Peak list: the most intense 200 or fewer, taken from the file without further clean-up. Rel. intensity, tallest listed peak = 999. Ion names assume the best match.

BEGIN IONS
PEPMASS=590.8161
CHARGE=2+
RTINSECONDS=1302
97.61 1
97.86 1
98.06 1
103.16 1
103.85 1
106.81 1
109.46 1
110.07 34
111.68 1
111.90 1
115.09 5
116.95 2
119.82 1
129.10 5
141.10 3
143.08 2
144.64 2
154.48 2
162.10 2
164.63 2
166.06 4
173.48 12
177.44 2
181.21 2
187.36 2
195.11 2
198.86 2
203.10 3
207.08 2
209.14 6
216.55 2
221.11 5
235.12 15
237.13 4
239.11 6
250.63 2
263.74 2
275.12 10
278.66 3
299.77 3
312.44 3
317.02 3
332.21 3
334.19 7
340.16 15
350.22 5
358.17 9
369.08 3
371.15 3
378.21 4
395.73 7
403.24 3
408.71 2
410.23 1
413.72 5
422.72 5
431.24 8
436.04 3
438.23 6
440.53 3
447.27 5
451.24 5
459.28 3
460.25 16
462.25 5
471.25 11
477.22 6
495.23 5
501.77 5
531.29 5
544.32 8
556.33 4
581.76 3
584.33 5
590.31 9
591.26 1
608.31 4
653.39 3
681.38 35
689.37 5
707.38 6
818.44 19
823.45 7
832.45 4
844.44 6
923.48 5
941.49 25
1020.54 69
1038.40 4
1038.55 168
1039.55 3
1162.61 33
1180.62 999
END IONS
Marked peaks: 221.11 y2 +TT, 358.17 y3 +H, 495.23 y4 +H, 608.31 y5 +I, 707.38 y6 +V, 844.44 y7 +H, 422.72 y7++, 941.49 y8 +P, 471.25 y8++, 1038.55 y9 +P, 143.08 b2 +AA, 823.45 b8, 531.29 b10++ +HT, 203.10 y2-H2O, 340.16 y3-H2O, 477.22 y4-H2O, 689.37 y6-H2O, 413.72 y7-H2O++, 923.48 y8-H2O, 462.25 y8-H2O++, 1020.54 y9-H2O, 115.09 a2, 1180.62 parent, 334.19 int. PHV, 350.22 int. HVI, 431.24 int. PPHV, 447.27 int. PHVI, 544.32 int. PPHVI, 584.33 int. PHVIH, 681.38 int. PPHVIH, 110.07 Imm-H, 1039.55 y9 M+1
Assignment: AAPPHVIHHTT
Estimated confidence: low, 60%

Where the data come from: Origin (species): Homo sapiens. Conditions of this sample: run type: fraction series; strain: SK-N-MC expressing HLA-A*02:01; material: cells; health: Ewing sarcoma; treatment: untreated; extract: HLA class I peptides (bb7.2 immunoprecipitation); fraction: 9. Was there a digestion step? No, the peptides were measured without protease treatment. Measured on Orbitrap Fusion.